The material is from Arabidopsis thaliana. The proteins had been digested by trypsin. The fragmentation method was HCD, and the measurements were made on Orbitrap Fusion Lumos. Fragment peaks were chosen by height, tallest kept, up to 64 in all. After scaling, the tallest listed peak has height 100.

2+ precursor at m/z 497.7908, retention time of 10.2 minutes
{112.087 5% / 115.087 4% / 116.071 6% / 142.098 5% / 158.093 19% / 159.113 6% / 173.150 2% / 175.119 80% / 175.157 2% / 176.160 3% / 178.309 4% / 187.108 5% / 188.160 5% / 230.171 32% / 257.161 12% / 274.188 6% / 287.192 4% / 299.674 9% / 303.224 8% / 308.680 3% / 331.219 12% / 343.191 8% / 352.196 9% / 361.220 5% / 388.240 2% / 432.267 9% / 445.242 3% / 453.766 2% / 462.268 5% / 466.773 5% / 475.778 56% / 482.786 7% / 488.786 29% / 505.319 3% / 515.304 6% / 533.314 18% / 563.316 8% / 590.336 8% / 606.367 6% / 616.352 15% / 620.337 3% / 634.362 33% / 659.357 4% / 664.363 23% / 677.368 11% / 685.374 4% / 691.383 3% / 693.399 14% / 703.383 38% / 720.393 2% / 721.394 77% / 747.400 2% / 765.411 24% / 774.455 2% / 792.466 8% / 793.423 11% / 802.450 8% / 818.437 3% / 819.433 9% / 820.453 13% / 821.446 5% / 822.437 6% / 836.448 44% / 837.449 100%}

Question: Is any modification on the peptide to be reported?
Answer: Yes, the peptide carries a TMT 6/10/11-plex tag on the N-terminus.

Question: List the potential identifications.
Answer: (tmt)-TTTTSVR
Confidence: firm, 99%

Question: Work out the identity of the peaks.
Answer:
- 112.087: R-NH3 immonium
- 158.093: y(1)-NH3
- 159.113: SV-CO internal
- 175.119: y(1)
- 187.108: SV internal
- 230.171: intact tag
- 257.161: y(2)-NH3
- 274.188: y(2)
- 303.224: a(1)
- 331.219: b(1)
- 361.220: y(3)
- 432.267: b(2)
- 445.242: y(4)-NH3
- 462.268: y(4)
- 488.786: parent-H2O(2+)
- 505.319: a(3)
- 515.304: b(3)-H2O
- 533.314: b(3)
- 563.316: y(5)
- 606.367: a(4)
- 616.352: b(4)-H2O
- 634.362: b(4)
- 664.363: y(6)
- 693.399: a(5)
- 703.383: b(5)-H2O
- 721.394: b(5)
- 802.450: b(6)-H2O

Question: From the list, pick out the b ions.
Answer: b1, b2, b3, b4 and b5.

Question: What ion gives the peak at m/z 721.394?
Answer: m/z 721.394 corresponds to b(5), i.e. the first 5 residues (TTTTS), charge 1+.

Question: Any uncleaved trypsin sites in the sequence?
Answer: Zero.